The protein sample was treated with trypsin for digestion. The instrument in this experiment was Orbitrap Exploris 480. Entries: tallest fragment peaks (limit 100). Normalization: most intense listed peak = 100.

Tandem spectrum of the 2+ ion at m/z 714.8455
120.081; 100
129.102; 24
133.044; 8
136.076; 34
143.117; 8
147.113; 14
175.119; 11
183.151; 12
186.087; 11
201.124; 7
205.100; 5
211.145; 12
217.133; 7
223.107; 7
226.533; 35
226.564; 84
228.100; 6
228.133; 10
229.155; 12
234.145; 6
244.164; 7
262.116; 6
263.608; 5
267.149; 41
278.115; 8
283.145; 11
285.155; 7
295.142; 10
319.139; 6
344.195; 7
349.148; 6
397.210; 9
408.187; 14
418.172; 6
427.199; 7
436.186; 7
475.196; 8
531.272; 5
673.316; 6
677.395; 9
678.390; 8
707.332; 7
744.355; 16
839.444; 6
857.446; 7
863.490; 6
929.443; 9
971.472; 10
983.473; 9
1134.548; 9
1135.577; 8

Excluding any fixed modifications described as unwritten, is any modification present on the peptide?
None.

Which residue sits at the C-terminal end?
That is lysine (K).

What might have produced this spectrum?
FFYNLAFEYSK [very strong]

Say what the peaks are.
147.113  y1
234.145  y2
397.210  y3
673.316  y5
744.355  y6
857.446  y7
971.472  y8
1134.548  y9
295.142  b2
129.102  y1-H2O
839.444  y7-H2O
267.149  a2
120.081  F immonium
136.076  Y immonium

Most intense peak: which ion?
It is F immonium at m/z 120.081: the immonium ion of phenylalanine.

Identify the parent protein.
Fic family protein (CBS1_08700, A0ABX5QTR1), residues 116 to 126.

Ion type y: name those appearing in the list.
y1, y2, y3, y5, y6, y7, y8 and y9.